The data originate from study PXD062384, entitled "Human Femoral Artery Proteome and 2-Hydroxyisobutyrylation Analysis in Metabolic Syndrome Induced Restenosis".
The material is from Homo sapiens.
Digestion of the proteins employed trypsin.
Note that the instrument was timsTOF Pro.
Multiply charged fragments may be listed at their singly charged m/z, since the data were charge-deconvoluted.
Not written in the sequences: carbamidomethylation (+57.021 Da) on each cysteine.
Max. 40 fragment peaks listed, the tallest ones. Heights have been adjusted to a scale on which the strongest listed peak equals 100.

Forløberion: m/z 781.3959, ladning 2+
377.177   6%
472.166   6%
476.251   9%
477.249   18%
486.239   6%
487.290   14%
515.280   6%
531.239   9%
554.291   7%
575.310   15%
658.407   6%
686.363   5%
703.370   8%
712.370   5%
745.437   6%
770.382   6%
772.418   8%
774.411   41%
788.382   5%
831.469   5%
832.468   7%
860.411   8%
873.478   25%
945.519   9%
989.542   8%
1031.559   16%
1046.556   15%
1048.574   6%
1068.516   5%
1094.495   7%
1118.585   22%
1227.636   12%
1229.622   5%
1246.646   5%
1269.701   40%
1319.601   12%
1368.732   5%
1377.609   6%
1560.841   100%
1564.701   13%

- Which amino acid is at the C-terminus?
  R, arginine.

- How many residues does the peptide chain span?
  15 residues.

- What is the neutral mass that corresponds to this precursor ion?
  Result 1560.777 Da; calc: (m/z − 1.00728) × 2.

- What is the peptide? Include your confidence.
  SDLQSSAVAQVVSDR
How sure: confident
Alternatives: -

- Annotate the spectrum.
  774.411: y_7, 873.478: y_8, 1118.585: y_11, 1031.559: y_10, 575.310: y_5, 476.251: y_4, 531.239: b_5, 703.370: y_6, 377.177: y_3, 770.382: b_8-18, 1246.646: y_12, 1229.622: y_12-17, 1068.516: b_11-18, 788.382: b_8

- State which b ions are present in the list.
  b5 and b8.

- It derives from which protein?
  Protein sidekick-1 (SDK1, Q7Z5N4), residues 1218 to 1232.

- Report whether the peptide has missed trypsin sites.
  Missed cleavages: none.

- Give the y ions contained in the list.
  y3, y4, y5, y6, y7, y8, y10, y11 and y12.